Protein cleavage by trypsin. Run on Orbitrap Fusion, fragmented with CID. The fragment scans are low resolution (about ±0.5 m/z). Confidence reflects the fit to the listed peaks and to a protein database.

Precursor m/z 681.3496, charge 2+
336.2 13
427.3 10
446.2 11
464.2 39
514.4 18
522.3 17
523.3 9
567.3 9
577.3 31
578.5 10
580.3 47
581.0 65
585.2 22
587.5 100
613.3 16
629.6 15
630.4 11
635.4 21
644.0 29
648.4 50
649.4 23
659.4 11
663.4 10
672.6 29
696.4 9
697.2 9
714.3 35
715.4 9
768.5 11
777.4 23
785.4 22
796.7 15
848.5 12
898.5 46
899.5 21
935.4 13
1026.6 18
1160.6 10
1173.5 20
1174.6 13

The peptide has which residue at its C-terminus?
That is glycine (G).

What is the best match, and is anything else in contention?
VQQASAEALQM[+15.9949]LG - 99%

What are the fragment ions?
336.2 = y3, 427.3 = b4, 446.2 = y4-18, 464.2 = y4, 514.4 = b5, 567.3 = b6-18, 577.3 = y5, 578.5 = y5 13C, 585.2 = b6, 648.4 = y6, 649.4 = y6 13C, 672.6 = p-18^2+, 696.4 = b7-18, 714.3 = b7, 715.4 = b7 13C, 777.4 = y7, 785.4 = b8, 848.5 = y8, 898.5 = b9, 899.5 = b9 13C, 935.4 = y9, 1026.6 = b10, 1173.5 = b11, 1174.6 = b11 13C

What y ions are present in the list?
y3, y4, y5, y6, y7, y8 and y9.

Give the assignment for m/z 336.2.
At m/z 336.2: y3, corresponding to the last 3 residues (MLG), charge 1+.